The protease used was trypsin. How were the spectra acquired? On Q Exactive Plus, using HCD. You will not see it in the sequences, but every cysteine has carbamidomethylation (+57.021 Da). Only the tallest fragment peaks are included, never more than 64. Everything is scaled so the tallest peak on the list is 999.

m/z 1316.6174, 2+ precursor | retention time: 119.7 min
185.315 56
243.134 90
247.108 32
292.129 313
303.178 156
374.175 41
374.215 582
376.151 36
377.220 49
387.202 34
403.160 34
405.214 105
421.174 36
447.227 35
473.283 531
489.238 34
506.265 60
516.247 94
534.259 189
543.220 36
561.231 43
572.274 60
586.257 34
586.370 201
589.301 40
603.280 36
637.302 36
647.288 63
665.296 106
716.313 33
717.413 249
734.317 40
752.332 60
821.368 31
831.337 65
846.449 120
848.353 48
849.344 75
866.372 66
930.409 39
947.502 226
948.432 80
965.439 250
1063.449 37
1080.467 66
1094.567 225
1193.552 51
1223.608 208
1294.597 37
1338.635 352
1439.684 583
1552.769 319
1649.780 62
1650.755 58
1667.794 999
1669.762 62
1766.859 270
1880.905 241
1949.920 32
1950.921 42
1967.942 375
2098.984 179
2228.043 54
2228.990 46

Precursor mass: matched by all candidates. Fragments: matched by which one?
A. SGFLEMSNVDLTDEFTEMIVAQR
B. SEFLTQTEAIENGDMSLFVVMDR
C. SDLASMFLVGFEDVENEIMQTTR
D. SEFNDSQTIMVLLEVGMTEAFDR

SGFLEMSNVDLTDEFTEMIVAQR, labeled A. Matched fragment ions of the b and y series: 27 for A, 0 for B, 3 for C and 1 for D.

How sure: 0.99
Ions assigned:
243.134  internal-LE
292.129  b3
303.178  y2
374.175  internal-LEM
374.215  y3
377.220  a4
387.202  b4-H2O
405.214  b4
447.227  internal-GFLE
473.283  y4
506.265  a5
516.247  b5-H2O
534.259  b5
586.370  y5
637.302  a6
647.288  b6-H2O
665.296  b6
717.413  y6
734.317  b7-H2O
752.332  b7
846.449  y7
848.353  b8-H2O
849.344  b8-NH3
866.372  b8
947.502  y8
965.439  b9
1063.449  b10-NH3
1080.467  b10
1094.567  y9
1193.552  b11
1223.608  y10
1294.597  b12
1338.635  y11
1439.684  y12
1552.769  y13
1649.780  y14-H2O
1650.755  y14-NH3
1667.794  y14
1766.859  y15
1880.905  y16
1949.920  y17-H2O
1950.921  y17-NH3
1967.942  y17
2098.984  y18